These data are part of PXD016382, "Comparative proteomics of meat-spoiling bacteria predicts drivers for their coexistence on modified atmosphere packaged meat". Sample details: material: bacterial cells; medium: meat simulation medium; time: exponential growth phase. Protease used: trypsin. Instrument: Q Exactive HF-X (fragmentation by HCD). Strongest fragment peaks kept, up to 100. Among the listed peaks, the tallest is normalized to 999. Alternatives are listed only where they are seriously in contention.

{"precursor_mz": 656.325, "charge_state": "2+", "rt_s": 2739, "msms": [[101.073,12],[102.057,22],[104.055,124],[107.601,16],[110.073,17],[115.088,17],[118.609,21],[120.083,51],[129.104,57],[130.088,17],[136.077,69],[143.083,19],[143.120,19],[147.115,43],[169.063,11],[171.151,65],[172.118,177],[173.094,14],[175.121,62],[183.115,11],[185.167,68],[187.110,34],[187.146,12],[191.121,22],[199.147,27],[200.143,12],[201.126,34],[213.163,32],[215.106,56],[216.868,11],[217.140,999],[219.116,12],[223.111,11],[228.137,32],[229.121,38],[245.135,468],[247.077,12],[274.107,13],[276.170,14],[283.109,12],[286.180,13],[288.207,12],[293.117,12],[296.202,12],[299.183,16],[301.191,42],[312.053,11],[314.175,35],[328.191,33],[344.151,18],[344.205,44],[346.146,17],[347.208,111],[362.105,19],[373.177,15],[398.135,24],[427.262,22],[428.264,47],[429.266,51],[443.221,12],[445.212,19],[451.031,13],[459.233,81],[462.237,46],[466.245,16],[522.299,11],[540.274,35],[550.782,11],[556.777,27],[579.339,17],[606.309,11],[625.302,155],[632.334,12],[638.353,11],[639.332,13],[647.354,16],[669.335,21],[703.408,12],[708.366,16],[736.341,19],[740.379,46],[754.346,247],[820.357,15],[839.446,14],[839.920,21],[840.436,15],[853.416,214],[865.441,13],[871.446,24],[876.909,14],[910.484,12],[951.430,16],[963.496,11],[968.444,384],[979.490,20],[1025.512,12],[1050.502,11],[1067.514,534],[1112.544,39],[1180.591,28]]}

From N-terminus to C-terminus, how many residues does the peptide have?
The peptide has 11 residues.

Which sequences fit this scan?
MIVDVEYDATR
Reliability: high

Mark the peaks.
217.140 -> a2, 1067.514 -> y9, 245.135 -> b2, 968.444 -> y8, 754.346 -> y6, 853.416 -> y7, 625.302 -> y5, 104.055 -> immonium M, 347.208 -> y3, 459.233 -> b4, 136.077 -> immonium Y, 185.167 -> int. IV-CO, 175.121 -> y1, 215.106 -> int. VD, 462.237 -> y4, 344.205 -> b3, 229.121 -> int. VE, 314.175 -> int. VDV, 201.126 -> int. VE-CO, 187.110 -> int. VD-CO, 328.191 -> int. IVD, 213.163 -> int. IV, 1180.591 -> y10, 427.262 -> int. IVDV, 102.057 -> immonium E, 669.335 -> b6-H2O, 736.341 -> y6-H2O, 445.212 -> y4-NH3, 344.151 -> int. DVE, 276.170 -> y2, 173.094 -> int. AT, 293.117 -> int. EY, 443.221 -> int. VDVE

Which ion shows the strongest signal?
m/z: 217.140 | Ion: a2 | Description: the first 2 residues (MI), charge 1+, minus CO

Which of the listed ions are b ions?
b2, b3 and b4.

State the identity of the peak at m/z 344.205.
The peak at m/z 344.205 is b3: the first 3 residues (MIV), charge 1+.